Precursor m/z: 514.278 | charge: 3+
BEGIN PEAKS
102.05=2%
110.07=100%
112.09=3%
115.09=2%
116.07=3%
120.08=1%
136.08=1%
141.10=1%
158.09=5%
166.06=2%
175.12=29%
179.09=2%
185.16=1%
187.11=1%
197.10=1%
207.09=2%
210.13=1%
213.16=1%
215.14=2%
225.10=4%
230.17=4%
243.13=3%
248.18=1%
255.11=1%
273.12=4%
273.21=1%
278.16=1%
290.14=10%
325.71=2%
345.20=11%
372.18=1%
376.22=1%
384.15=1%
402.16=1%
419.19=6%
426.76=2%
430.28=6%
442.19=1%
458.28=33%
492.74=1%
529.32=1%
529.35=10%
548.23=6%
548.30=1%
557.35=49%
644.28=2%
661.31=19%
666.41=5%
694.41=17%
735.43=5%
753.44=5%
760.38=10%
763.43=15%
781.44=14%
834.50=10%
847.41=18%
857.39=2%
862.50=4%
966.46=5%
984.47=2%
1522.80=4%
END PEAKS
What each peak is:
imm E	102.05
imm H	110.07
imm R-NH3	112.09
y1-NH3	158.09
y1	175.12
int. LV-CO	185.16
int. SV	187.11
int. HS-CO	197.10
int. HS-H2O	207.09
int. LV	213.16
int. LE-CO	215.14
int. HS	225.10
whole tag	230.17
int. LE	243.13
y2-NH3	273.12
y2	290.14
b1	345.20
y6-NH3++	372.18
y3-NH3	402.16
y3	419.19
a2	430.28
b2	458.28
y8++	492.74
a3	529.35
y4	548.23
b3	557.35
y5-NH3	644.28
y5	661.31
a4	666.41
b4	694.41
a5	753.44
y6	760.38
b5-H2O	763.43
b5	781.44
y7	847.41
b6-H2O	862.50
y8-H2O	966.46
y8	984.47
Likeliest peptide: [TMT6plex]-DLVHSVLEEDR
Reliability: near certain, 99%
Share of listed intensity explained: 89%; Backbone bonds with an ion: 10 of 10; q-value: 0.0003; Observed mass: 1539.812 Da

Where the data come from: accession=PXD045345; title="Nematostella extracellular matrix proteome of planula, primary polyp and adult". The sample was prepared from Nematostella vectensis. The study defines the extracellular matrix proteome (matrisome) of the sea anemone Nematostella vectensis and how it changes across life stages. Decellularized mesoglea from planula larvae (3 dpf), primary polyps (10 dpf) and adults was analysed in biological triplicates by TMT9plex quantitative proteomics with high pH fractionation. Sample details: material: decellularized mesoglea (extracellular matrix). Protein cleavage by trypsin. Run on Q Exactive.